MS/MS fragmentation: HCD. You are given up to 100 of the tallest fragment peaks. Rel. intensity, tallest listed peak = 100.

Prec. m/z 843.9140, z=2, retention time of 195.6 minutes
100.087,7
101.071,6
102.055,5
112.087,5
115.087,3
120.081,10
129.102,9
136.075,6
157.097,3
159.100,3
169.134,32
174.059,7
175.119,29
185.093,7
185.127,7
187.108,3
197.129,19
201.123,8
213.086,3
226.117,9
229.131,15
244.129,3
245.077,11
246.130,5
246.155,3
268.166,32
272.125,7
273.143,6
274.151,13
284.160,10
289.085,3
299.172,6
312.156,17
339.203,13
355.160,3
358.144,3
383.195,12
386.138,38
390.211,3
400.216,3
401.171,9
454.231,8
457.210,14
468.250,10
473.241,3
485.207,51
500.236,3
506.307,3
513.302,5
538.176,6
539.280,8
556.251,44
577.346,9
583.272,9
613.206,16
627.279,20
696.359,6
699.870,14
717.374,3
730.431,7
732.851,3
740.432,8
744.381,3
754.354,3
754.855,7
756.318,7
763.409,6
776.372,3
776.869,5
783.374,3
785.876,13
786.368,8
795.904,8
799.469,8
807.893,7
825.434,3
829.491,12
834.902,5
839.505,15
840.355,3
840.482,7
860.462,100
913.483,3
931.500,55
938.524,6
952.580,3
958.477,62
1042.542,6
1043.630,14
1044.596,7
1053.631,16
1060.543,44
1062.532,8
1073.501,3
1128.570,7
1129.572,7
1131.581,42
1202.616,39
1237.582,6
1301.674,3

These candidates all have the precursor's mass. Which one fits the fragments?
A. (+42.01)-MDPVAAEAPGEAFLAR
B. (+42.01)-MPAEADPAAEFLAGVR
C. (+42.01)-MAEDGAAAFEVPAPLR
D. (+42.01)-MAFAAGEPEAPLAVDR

The answer is A.

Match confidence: very strong, 99%
Assigned peaks: {"102.055": "E immonium", "112.087": "R-NH3 immonium", "120.081": "F immonium", "169.134": "internal-PV-CO", "174.059": "b1", "175.119": "y1", "185.093": "internal-DP-CO", "185.127": "internal-LA", "197.129": "internal-PV", "213.086": "internal-DP", "226.117": "internal-APG", "229.131": "y2-NH3", "246.155": "y2", "268.166": "internal-PVA", "272.125": "internal-AAE", "289.085": "b2", "312.156": "internal-DPV", "339.203": "internal-PVAA", "355.160": "internal-EAPG", "358.144": "a3", "383.195": "internal-DPVA", "386.138": "b3", "457.210": "a4", "485.207": "b4", "506.307": "y4", "539.280": "internal-PVAAEA", "577.346": "y5", "627.279": "b6", "699.870": "y14 2+", "756.318": "b7", "763.409": "y7", "834.902": "p-H2O 2+", "860.462": "y8", "913.483": "y9-H2O", "931.500": "y9", "1042.542": "y10-H2O", "1060.543": "y10", "1131.581": "y11", "1202.616": "y12", "1301.674": "y13"}